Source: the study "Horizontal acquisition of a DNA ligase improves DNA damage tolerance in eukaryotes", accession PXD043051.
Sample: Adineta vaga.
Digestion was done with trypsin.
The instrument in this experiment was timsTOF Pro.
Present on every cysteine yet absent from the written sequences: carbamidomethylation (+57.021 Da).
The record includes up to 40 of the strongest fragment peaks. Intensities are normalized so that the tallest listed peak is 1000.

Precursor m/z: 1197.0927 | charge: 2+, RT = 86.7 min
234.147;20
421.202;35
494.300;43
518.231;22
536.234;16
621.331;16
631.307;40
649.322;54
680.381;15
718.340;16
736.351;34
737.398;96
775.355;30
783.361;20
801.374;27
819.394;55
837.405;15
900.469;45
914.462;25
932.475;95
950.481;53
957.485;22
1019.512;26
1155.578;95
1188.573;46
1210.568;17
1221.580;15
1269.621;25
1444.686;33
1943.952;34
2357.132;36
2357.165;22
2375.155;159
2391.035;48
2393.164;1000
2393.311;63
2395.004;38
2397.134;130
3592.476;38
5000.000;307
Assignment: EGYVSLSTLSSNPTGYGWFISK
Confidence: 0.99
Next best: -
Modifications: none | Calculated monoisotopic mass: 2392.1587 Da | Precursor error: +5.1 ppm | Explained intensity: 63% | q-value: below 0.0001 | Order not shown by the fragments: E1-S5, P13-T14, F19-I20, S21-K22
Interpreted peaks:
234.147;20 y2
421.202;35 n/a
494.300;43 y4
518.231;22 b5-H2O
536.234;16 b5
621.331;16 n/a
631.307;40 b6-H2O
649.322;54 b6
680.381;15 y5
718.340;16 b7-H2O
736.351;34 b7
737.398;96 y6
775.355;30 n/a
783.361;20 n/a
801.374;27 n/a
819.394;55 b8-H2O
837.405;15 b8
900.469;45 y7
914.462;25 n/a
932.475;95 b9-H2O
950.481;53 b9
957.485;22 y8
1019.512;26 b10-H2O
1155.578;95 y10
1188.573;46 precursor-NH3^2
1210.568;17 n/a
1221.580;15 b12-NH3
1269.621;25 y11
1444.686;33 n/a
1943.952;34 n/a
2357.132;36 n/a
2357.165;22 n/a
2375.155;159 n/a
2391.035;48 n/a
2393.164;1000 precursor
2393.311;63 n/a
2395.004;38 n/a
2397.134;130 n/a
3592.476;38 n/a
5000.000;307 n/a